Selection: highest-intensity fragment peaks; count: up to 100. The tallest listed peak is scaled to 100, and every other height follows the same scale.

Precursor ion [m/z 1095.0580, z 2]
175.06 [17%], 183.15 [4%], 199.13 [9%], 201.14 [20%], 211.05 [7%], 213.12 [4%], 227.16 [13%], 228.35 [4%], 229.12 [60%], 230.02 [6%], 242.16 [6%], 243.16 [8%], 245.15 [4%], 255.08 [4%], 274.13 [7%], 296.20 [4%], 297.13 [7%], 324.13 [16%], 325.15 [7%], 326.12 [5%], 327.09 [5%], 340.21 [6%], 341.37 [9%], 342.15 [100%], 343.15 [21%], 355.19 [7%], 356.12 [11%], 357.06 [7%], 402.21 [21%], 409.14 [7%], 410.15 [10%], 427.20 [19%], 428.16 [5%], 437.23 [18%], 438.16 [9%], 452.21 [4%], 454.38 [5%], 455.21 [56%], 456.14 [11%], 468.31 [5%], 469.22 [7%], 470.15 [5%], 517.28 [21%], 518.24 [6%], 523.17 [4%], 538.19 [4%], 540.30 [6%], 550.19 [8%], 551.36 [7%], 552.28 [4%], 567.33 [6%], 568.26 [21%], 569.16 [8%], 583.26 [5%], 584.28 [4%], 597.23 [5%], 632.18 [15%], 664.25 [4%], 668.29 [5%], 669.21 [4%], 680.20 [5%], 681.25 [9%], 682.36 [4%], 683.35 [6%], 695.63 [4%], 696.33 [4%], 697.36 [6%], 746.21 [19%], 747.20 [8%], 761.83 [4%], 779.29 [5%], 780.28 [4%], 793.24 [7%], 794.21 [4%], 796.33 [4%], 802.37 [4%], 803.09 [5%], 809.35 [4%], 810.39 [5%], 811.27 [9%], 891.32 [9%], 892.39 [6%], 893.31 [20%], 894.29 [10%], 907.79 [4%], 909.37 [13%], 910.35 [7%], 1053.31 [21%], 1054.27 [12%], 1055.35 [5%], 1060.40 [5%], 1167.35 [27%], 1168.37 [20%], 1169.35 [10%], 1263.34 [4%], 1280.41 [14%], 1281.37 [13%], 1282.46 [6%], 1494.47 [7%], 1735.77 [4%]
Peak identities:
* 342.15 = b3
* 229.12 = b2
* 455.21 = b4
* 1167.35 = y9
* 402.21 = y3
* 517.28 = y4
* 1053.31 = y8
* 568.26 = b5
* 1168.37 = y9 iso1
* 893.31 = y7
* 201.14 = a2
* 427.20 = a4
* 746.21 = y6
* 437.23 = b4-H2O
* 175.06 = y1
* 324.13 = b3-H2O
* 632.18 = y5
* 1280.41 = y10
* 1281.37 = y10 iso1
* 909.37 = b8
* 1054.27 = y8 iso1
* 456.14 = b4 iso1
* 894.29 = y7 iso1
* 891.32 = b8-H2O
* 681.25 = y11-H2O(2+)
* 811.27 = y13(2+)
* 550.19 = b5-H2O
* 569.16 = b5 iso1
* 910.35 = b8 iso1
* 274.13 = y2
* 211.05 = b2-H2O
* 540.30 = a5
* 518.24 = y4 iso1
* 810.39 = b7
* 668.29 = a6
* 696.33 = b6
Best match: EVLIIQNVLNC(cam)FNDDQVR
Certainty: 0.99
Molecular formula: C94H153N27O31S; Mass error: +3.1 ppm; Bonds covered: 16 of 17; From protein: Caprin homolog (Capr, Q9I7D3); Position in protein: 203-220; Organism: Drosophila melanogaster; Neutral mass: 2188.101 Da; Residues the ladder does not order: E1-V2

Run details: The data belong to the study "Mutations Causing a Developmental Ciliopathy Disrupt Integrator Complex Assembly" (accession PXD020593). Organisms in this study: Drosophila melanogaster and Homo sapiens. The enzyme used for digestion was trypsin. MS instrument: Orbitrap Fusion. Fragments were measured at unit resolution, so match them within 0.5 m/z.